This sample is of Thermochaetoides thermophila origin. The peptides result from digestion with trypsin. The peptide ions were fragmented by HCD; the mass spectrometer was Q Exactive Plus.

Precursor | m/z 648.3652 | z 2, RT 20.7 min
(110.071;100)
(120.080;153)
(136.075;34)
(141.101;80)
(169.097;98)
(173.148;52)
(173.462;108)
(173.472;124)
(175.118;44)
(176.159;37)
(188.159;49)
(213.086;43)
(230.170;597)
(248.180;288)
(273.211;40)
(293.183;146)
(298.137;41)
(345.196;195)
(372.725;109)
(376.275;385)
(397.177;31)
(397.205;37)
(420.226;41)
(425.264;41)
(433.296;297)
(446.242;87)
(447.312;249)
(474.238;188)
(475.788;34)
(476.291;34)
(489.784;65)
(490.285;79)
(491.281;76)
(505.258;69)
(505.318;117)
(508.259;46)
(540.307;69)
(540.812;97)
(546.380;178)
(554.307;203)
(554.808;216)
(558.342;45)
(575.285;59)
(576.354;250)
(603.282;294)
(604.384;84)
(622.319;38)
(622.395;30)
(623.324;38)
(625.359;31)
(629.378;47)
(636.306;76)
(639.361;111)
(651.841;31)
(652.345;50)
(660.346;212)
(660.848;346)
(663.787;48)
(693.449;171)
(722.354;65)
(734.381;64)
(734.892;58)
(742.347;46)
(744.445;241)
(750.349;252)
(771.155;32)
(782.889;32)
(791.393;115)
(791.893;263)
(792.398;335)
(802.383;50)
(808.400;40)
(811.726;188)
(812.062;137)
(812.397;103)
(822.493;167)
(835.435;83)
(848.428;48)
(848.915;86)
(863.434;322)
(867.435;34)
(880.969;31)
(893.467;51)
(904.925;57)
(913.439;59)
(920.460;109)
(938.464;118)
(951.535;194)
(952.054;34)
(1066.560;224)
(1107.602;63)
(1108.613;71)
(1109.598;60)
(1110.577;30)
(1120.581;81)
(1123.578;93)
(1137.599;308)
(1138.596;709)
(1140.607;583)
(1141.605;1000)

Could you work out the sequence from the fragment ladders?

At charge 2+, a precursor m/z of 648.3652 gives a neutral mass of 1294.716 Da.

The y ladder begins at 19.018 (water plus a proton) and is read from the C-terminus:
y1 376.275: +357.257 = K(+229.16)
y2 433.296: +57.021 = G
y3 546.380: +113.084 = L/I
y4 693.449: +147.069 = F
y5 822.493: +129.044 = E
y6 951.535: +129.042 = E
Between the last y ion and the whole peptide (MH+): 344.19 = D with the terminal +229.16

b series read N-terminus first; origin at a proton (1.007):
b1 345.196: +344.189 = D with the terminal +229.16
b2 474.238: +129.042 = E
b3 603.282: +129.044 = E
b4 750.349: +147.067 = F
b5 863.434: +113.085 = L/I
b6 920.460: +57.026 = G
Remaining mass between the last b ion and MH+ - H2O: 357.25 = K(+229.16)

The match is the peptide (tmt)-DEEFLGK(tmt). Its calculated mass is 1294.717 Da. The mass differences alone cannot distinguish L from I.

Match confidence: 99%
Annotation: 376.275: y1 | 433.296: y2 | 546.380: y3 | 693.449: y4 | 822.493: y5 | 951.535: y6 | 345.196: b1 | 474.238: b2 | 603.282: b3 | 750.349: b4 | 863.434: b5 | 920.460: b6 | 446.242: a2 | 575.285: a3 | 722.354: a4 | 835.435: a5 | 639.361: precursor-H2O 2+ | 120.080: F immonium | 230.170: cleaved tag